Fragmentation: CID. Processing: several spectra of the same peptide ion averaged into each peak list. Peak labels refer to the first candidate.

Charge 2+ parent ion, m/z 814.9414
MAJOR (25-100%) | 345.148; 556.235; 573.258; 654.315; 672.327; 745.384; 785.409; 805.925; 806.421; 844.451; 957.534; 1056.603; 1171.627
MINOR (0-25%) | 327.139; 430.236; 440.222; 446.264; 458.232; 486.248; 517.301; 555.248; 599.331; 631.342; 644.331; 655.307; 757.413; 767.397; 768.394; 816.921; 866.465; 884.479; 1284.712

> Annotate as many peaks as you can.
327.139 (b3-H2O), 345.148 (b3), 430.236 (a4), 440.222 (b4-H2O), 446.264 (y4), 458.232 (b4), 517.301 (y5), 555.248 (b5-H2O), 573.258 (b5), 631.342 (y6), 644.331 (a6), 654.315 (b6-H2O), 655.307 (b6-H2O+i), 672.327 (b6), 745.384 (y7), 757.413 (a7), 767.397 (b7-H2O), 785.409 (b7), 805.925 (p-H2O^2), 806.421 (p-NH3^2), 844.451 (y8), 866.465 (b8-H2O), 884.479 (b8), 957.534 (y9), 1056.603 (y10), 1171.627 (y11), 1284.712 (y12)

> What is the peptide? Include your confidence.
WGTIDVLVNNAGITR, 0.99

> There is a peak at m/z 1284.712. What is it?
That's y12 at m/z 1284.712, in other words the last 12 residues (IDVLVNNAGITR), charge 1+.

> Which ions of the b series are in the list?
b3, b4, b5, b6, b7 and b8.

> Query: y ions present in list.
y4, y5, y6, y7, y8, y9, y10, y11 and y12.